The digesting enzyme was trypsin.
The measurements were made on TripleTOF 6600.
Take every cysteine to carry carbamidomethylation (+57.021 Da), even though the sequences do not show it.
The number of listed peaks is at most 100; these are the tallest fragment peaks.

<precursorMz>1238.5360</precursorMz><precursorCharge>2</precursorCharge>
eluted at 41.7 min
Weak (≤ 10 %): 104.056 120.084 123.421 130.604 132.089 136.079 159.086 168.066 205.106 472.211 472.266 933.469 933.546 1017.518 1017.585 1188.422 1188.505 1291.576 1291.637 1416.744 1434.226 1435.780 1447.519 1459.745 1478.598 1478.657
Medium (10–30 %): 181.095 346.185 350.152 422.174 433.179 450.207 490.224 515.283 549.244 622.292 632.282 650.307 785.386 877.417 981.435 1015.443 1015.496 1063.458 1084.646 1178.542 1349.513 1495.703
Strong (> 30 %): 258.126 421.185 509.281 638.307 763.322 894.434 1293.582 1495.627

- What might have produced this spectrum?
  #1 AWYQTMISDSDYTEFENFTK (0.99)

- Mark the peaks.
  {"b2": 258.13, "int. WY": 350.15, "b3": 421.19, "y4": 509.28, "b4": 549.24, "b5-H2O": 632.28, "y5": 638.31, "b6-H2O": 763.32, "y6": 785.39, "b7": 894.43, "b8": 981.44, "y9": 1178.54, "y10": 1293.58, "y12-NH3": 1478.60, "y12": 1495.63}

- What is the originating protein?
  60S ribosomal protein (CEY00_Acc15938, A0A2R6QP25), residues 92 to 111; the same sequence is also encoded elsewhere (other genes: 1).

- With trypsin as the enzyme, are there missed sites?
  Missed sites: 0.

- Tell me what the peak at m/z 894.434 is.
  Ion: b7. m/z: 894.434. Corresponds to the first 7 residues (AWYQTMI), charge 1+.